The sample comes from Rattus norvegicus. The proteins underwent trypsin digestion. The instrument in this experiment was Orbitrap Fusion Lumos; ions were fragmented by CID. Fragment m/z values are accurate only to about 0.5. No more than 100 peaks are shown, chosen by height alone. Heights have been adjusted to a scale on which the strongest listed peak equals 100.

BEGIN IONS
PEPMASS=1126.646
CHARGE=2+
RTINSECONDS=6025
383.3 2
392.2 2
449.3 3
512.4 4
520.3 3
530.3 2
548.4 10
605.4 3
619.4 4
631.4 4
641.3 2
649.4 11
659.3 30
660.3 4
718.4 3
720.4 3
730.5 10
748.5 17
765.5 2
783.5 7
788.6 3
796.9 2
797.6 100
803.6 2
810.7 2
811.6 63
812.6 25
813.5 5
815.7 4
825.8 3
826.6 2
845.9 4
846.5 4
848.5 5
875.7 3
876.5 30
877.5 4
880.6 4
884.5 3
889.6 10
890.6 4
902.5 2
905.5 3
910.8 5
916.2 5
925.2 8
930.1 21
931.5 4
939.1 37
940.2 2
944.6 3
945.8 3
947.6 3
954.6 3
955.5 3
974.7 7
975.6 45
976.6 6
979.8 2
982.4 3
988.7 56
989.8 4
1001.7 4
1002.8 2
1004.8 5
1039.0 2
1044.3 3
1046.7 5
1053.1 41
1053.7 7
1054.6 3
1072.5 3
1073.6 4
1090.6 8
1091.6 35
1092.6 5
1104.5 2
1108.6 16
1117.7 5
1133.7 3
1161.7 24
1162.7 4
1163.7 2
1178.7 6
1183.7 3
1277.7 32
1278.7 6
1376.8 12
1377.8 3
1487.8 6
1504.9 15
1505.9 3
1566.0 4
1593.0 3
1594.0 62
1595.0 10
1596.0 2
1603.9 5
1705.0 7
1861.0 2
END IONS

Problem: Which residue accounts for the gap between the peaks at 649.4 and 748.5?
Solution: A gap of 99.1 fits valine (V), residue mass 99.1.

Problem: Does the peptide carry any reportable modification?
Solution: Yes, it is modified: a TMTpro tag on the N-terminus and a TMTpro tag on K9.

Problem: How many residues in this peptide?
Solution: 15 residues in total.

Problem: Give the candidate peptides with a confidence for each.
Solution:
1) [+304.2071]-SGVTVQVWK[+304.2071]PSVVEE (99%)

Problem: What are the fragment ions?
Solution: y6 659.3, y7 1091.6, y8 1277.7, y9 1376.8, y10 1504.9, y11 1603.9, y12 1705.0, y13^2+ 902.5, y14 1861.0, b1 392.2, b2 449.3, b3 548.4, b4 649.4, b5 748.5, b6 876.5, b7 975.6, b8 1161.7, b9 1594.0, b9^2+ 797.6, b11^2+ 889.6, b12^2+ 939.1, b13^2+ 988.7, b14^2+ 1053.1, y6-H2O 641.3, y7-H2O 1073.6, y10-NH3 1487.8, b3-H2O 530.3, b4-H2O 631.4, b5-H2O 730.5, b12-H2O^2+ 930.1, a3 520.3, a5 720.4, a6 848.5, a7 947.6, a9 1566.0, precursor-H2O^2+ 1117.7, y6 isotope 660.3, b6 isotope 877.5, b7 isotope 976.6, y7 isotope 1092.6, b8 isotope 1162.7, y8 isotope 1278.7, y9 isotope 1377.8, y10 isotope 1505.9, b9 isotope 1595.0

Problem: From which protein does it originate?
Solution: RCG28706 (rCG_28706, A6HVI5), residues 689 to 703.